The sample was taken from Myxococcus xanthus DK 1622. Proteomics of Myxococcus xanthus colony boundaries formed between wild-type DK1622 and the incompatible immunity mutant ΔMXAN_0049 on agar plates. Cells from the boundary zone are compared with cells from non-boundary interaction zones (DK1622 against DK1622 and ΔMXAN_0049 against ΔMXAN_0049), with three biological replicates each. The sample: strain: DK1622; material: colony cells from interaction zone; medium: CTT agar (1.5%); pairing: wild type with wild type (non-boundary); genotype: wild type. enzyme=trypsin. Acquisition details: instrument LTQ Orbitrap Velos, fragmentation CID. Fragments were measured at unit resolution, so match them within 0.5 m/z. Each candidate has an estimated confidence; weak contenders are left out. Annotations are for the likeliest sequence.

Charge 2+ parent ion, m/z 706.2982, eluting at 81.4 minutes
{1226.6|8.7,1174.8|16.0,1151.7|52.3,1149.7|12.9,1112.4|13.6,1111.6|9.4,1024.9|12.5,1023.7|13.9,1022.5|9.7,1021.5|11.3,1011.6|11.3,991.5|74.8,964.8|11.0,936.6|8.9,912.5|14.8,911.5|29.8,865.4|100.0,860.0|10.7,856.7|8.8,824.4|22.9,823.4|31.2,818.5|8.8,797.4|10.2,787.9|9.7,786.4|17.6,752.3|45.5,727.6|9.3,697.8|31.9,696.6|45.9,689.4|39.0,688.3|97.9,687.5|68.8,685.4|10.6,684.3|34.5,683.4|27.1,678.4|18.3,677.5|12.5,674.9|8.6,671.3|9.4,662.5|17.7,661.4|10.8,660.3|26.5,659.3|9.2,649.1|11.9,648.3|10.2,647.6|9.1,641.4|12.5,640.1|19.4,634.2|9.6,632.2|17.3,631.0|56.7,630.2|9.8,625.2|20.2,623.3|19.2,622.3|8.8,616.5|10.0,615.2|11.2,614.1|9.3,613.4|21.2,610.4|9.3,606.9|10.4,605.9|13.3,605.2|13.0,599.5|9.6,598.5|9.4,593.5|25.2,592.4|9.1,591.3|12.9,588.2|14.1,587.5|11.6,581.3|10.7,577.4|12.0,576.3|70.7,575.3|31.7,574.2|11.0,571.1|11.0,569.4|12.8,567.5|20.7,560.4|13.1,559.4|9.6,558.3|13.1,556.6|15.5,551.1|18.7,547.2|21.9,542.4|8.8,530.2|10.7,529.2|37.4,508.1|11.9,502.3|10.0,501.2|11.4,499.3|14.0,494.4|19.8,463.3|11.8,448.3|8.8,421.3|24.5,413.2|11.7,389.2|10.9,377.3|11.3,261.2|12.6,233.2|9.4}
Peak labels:
377.3 → y3
508.1 → y4
623.3 → y5
752.3 → y6
865.4 → y7
547.2 → b5
660.3 → b6
605.2 → y5-H2O
529.2 → b5-H2O
661.4 → b6+i
Top hit: DMNSVIEDMSRD, secure
Modified residues: none
Molecular formula: C54H90N16O24S2
Theoretical neutral mass: 1410.5755 Da
Precursor mass error: +4.5 ppm
Intensity explained: 15%
Bond coverage: 5 of 11
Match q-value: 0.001